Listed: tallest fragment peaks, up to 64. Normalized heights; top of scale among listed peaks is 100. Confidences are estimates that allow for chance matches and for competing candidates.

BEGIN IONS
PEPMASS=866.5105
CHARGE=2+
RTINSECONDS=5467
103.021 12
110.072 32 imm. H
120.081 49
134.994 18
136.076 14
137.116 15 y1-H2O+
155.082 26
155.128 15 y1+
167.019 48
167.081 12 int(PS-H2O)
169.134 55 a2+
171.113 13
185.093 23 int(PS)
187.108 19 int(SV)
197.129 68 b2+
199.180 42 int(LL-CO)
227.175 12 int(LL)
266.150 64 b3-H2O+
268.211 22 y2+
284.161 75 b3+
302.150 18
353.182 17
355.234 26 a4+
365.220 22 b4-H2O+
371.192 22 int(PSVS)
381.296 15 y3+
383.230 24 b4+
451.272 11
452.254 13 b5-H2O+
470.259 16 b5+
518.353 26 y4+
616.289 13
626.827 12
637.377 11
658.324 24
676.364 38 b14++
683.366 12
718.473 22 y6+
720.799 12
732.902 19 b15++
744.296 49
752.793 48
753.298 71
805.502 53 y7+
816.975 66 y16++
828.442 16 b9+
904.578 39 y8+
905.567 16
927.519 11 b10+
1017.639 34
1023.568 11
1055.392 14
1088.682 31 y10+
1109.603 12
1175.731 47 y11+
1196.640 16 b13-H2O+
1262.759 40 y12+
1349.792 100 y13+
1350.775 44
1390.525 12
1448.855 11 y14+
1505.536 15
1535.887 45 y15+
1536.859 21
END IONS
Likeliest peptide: VPSVSSSALVSSLHLLK[Label:13C(6)15N(2)], probability 99%
Elemental formula: C71[13C]6H134N18[15N]2O24
Mass error: +2.5 ppm
Explained intensity: 64%
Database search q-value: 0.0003
Protein match: Coatomer subunit gamma-1 (COPG1, Q9Y678)
Neutral mass: 1731.006 Da
Stretches of unproven order: A8-L9, S12-L13

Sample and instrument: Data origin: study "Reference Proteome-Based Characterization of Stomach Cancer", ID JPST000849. The sample was obtained from Homo sapiens. Sample conditions: strain: SNU-1; material: cells; health: stomach cancer; fraction: fraction 7. Digest: trypsin. Measured on Q Exactive (HCD).